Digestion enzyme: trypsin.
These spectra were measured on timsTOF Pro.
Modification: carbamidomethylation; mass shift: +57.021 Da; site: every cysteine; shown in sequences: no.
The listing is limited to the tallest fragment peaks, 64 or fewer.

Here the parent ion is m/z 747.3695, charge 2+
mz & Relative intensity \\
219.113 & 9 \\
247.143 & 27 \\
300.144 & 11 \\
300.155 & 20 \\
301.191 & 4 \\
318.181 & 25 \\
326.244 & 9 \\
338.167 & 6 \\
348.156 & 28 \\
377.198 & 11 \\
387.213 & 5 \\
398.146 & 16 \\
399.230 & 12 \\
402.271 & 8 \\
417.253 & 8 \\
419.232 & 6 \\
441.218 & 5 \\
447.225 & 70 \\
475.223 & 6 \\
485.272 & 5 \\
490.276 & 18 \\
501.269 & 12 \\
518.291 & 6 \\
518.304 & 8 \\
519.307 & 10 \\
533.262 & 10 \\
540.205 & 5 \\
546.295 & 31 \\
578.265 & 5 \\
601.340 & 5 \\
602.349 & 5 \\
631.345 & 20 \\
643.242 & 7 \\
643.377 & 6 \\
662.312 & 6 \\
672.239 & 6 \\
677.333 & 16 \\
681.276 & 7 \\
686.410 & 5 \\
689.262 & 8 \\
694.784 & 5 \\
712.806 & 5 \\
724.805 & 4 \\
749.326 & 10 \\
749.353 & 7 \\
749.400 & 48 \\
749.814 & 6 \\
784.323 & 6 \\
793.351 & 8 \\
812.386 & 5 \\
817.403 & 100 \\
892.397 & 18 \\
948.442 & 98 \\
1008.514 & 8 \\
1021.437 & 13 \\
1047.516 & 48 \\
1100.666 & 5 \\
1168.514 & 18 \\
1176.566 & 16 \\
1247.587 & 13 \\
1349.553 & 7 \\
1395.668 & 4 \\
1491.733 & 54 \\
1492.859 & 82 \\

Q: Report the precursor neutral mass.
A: Take the m/z, subtract 1.00728, multiply what remains by 2, and you get 1492.724 Da.

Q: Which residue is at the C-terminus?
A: K = lysine.

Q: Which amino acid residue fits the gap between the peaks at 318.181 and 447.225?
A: Observed 129.044, residue mass 129.043, matched to glutamate (E).

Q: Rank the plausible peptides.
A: VFAEVMADNDAALK
Chance of being right: 99%

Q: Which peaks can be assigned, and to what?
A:
ion	m/z
y4	402.27
y6 +ND	631.35
y8 +AD	817.40
y9 +M	948.44
y10 +V	1047.52
y11 +E	1176.57
y12 +A	1247.59
b2 +VF	247.14
b3 +A	318.18
b4 +E	447.23
b5 +V	546.30
b6 +M	677.33
a4	419.23
internal FA	219.11
internal AEV	300.16
internal FAE	348.16
Likely co-fragmented peptide: LIVFETEEETGAR/2 at m/z 747.38, with b3 326.24, y6 662.31, y8 892.40, y10 1168.51